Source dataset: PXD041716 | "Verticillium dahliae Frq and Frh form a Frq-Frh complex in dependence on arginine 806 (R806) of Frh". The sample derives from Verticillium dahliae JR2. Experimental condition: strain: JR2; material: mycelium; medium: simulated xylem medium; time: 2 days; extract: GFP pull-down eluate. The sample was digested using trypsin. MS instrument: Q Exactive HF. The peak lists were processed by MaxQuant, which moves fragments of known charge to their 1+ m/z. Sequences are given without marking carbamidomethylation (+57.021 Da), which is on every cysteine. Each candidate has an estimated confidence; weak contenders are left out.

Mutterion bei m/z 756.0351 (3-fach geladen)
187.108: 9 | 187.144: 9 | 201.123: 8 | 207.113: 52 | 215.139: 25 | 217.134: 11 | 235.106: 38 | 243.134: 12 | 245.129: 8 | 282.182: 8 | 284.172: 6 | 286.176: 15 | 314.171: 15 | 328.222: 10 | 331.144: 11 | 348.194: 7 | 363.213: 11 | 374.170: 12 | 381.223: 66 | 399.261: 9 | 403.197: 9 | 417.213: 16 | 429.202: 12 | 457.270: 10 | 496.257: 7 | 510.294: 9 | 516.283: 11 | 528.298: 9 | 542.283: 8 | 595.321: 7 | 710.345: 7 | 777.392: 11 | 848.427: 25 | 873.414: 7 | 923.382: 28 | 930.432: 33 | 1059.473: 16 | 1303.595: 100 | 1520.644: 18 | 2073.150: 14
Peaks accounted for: 187.108 internal SV, 201.123 internal IS, 207.113 a2+, 217.134 internal PF-CO, 235.106 b2+, 245.129 internal PF, 284.172 y2+, 286.176 internal SVV, 331.144 internal LGC, 348.194 b3+, 363.213 y3-H2O+, 374.170 internal PFE, 381.223 y3+, 399.261 internal ISVV, 417.213 b4-H2O+, 496.257 y4+, 516.283 b5-H2O+, 595.321 y5+, 710.345 y6+, 873.414 y7+, 930.432 y8+, 1059.473 y9+, 1303.595 y11+, 1520.644 y13+
ID: AYISVVLGCPFEGYDVDPHK 99%
PTMs: only the fixed ones
Molecular formula: C104H152N24O31S
Monoisotopic mass: 2265.0776 Da
Explained intensity: 70%
Bond coverage: 12 of 19
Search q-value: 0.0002
Residues whose order the peaks leave open: A1-Y2, S4-L7, G8-C9, P10-F11, H19-K20